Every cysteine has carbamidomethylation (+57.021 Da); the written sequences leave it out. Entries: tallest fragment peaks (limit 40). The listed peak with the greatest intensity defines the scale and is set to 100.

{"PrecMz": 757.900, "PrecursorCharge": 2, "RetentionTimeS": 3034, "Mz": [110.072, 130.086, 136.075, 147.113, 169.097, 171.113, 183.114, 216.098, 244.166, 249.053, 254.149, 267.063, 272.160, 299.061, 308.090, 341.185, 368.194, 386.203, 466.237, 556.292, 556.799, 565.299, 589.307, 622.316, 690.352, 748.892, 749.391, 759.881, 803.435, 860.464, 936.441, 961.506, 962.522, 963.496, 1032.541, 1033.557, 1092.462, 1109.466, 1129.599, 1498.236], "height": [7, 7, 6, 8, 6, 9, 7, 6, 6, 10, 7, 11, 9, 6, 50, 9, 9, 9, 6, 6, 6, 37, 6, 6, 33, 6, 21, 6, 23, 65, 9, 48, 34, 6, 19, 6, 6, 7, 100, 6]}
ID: LGTNPATGLTSQQAR (confident)
PTMs: none
Molecular formula: C62H107N21O23
Share of listed intensity explained: 69%
Cleavages seen: 9 of 14
Measured neutral mass: 1513.785 Da
Labelled peaks: int(PA) at 169.10 | b2 at 171.11 | int(TN) at 216.10 | a3 at 244.17 | b3-H2O at 254.15 | b3 at 272.16 | b4-H2O at 368.19 | b4 at 386.20 | b5-NH3 at 466.24 | y11-H2O++ at 556.29 | y11-H2O++ 13C at 556.80 | y11++ at 565.30 | y5 at 589.31 | y12++ at 622.32 | y6 at 690.35 | prec-H2O++ at 748.89 | prec-NH3++ at 749.39 | y7 at 803.44 | y8 at 860.46 | y9 at 961.51 | y10 at 1032.54 | y11 at 1129.60

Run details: The study identifies saliva proteins secreted by Ixodes scapularis nymph ticks, uninfected or infected with Borrelia burgdorferi, to find candidates linked to Lyme disease transmission. Saliva was collected non-invasively from unfed nymphs, from nymphs fed on rabbits every 12 h through 72 h, and from replete-fed nymphs. Each time point was analysed by LC-MS/MS in triplicate. The proteins had been digested by trypsin. Acquired on Q Exactive.